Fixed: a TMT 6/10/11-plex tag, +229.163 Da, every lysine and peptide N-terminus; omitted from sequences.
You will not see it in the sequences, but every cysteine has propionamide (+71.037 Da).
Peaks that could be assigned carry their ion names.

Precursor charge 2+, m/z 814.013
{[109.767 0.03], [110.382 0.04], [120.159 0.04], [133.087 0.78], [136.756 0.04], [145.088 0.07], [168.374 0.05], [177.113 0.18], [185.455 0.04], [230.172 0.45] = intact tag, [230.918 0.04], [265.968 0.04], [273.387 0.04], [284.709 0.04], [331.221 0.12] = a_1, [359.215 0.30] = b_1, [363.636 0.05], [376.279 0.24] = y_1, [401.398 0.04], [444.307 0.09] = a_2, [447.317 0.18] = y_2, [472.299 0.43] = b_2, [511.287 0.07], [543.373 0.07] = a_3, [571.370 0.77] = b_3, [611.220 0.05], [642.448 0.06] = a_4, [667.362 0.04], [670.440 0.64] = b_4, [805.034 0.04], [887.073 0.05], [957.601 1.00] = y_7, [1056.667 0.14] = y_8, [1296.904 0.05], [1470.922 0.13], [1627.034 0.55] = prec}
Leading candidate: EIVVPSLNVAK, confident, 99%
Calculated mass: 1626.0122 Da
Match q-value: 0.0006
Source protein: Exocyst complex component 3 (Exoc3, Q6KAR6)
Measured neutral mass: 1626.011 Da
Order not shown by the fragments: P5-V9

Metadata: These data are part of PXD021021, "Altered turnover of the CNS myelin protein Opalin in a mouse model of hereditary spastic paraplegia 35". The sample derives from Mus musculus. The sample: material: brain myelin; mixed conditions: wild type and FA2H knockout at 6, 13 and 17 months. Cleavage enzyme: trypsin. Mass spectrometer used: LTQ Orbitrap Velos. Fragment m/z values are singly charged equivalents where a charge could be assigned, and as recorded otherwise.